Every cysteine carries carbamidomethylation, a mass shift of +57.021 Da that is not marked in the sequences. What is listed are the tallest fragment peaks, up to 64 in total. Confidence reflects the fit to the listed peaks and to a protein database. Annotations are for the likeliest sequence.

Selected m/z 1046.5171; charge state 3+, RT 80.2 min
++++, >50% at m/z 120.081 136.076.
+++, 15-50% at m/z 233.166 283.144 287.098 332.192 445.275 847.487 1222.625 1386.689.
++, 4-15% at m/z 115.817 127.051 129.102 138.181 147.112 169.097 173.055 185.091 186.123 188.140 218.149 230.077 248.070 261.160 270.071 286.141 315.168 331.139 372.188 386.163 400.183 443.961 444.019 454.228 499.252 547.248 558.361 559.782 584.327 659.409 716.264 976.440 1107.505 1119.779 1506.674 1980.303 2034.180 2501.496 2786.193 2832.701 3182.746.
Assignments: 147.11 -> y1 +K; 218.15 -> y2 +A; 332.19 -> y3 +N; 445.28 -> y4 +L; 558.36 -> y5 +L; 659.41 -> y6 +T; 847.49 -> y8 +ST; 1222.63 -> y12; 261.16 -> b2 +FI; 547.25 -> b5 +GND; 1107.51 -> b10; 1506.67 -> b14; 129.10 -> y1-18; 315.17 -> y3-17; 233.17 -> a2; 173.06 -> int. GD; 230.08 -> int. ND; 248.07 -> int. SC; 286.14 -> int. LGD; 287.10 -> int. GND; 386.16 -> int. GDNV; 400.18 -> int. IGND; 120.08 -> imm. F; 136.08 -> imm. Y
ID: FIGNDSCSLILGDNVFYGNGFSTTLLNAK 0.90
Modifications: only the fixed ones
Calculated mass: 3136.5176 Da
Precursor error: +3.8 ppm
Matched intensity: 69%
Backbone bonds with an ion: 12 of 28
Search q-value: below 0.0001
Measured neutral mass: 3136.529 Da

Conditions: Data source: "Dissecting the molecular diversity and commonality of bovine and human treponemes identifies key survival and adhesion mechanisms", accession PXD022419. Sample details: material: cell pellet. Enzyme: trypsin. Recorded on Q Exactive.